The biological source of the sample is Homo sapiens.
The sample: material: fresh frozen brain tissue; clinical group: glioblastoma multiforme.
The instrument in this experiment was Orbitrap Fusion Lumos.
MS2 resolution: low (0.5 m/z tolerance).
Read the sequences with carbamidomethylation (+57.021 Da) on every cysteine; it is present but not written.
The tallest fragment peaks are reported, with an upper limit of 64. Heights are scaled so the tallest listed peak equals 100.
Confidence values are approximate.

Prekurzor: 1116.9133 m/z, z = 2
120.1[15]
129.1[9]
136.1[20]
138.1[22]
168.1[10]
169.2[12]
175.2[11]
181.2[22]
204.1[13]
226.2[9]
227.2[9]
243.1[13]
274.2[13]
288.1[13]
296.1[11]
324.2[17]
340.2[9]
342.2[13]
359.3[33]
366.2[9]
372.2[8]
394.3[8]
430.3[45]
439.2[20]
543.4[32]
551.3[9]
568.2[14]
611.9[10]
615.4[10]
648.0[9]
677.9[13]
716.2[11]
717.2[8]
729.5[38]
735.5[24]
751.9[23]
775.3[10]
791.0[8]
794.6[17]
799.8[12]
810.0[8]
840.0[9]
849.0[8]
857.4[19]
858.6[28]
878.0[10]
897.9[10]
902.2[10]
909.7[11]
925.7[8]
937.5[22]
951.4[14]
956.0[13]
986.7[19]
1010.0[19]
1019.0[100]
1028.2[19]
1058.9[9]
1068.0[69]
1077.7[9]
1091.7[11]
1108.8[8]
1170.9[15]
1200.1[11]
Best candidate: YCDEDS[Phospho]DS[Phospho]DKEWIAALR
Conf.: confident, 99%
Elemental formula: C87H131N23O40P2S | Theoretical neutral mass: 2231.8120 Da | Precursor error: +0.0 ppm | Explained intensity: 36% | Order taken from the database: Y1-C2, D5-D9
Fragment assignments:
120.1[15] none
129.1[9] none
136.1[20] none
138.1[22] none
168.1[10] none
169.2[12] none
175.2[11] y1
181.2[22] none
204.1[13] none
226.2[9] none
227.2[9] none
243.1[13] none
274.2[13] none
288.1[13] y2
296.1[11] a2
324.2[17] b2
340.2[9] none
342.2[13] y3-NH3
359.3[33] y3
366.2[9] none
372.2[8] none
394.3[8] none
430.3[45] y4
439.2[20] b3
543.4[32] y5
551.3[9] none
568.2[14] b4
611.9[10] none
615.4[10] none
648.0[9] none
677.9[13] none
716.2[11] none
717.2[8] none
729.5[38] y6
735.5[24] none
751.9[23] none
775.3[10] none
791.0[8] none
794.6[17] none
799.8[12] none
810.0[8] none
840.0[9] none
849.0[8] y14-H3PO4(2+)
857.4[19] none
858.6[28] y7
878.0[10] none
897.9[10] y14(2+)
902.2[10] none
909.7[11] none
925.7[8] none
937.5[22] none
951.4[14] none
956.0[13] none
986.7[19] y8
1010.0[19] none
1019.0[100] none
1028.2[19] none
1058.9[9] none
1068.0[69] p-H3PO4(2+)
1077.7[9] none
1091.7[11] none
1108.8[8] none
1170.9[15] none
1200.1[11] none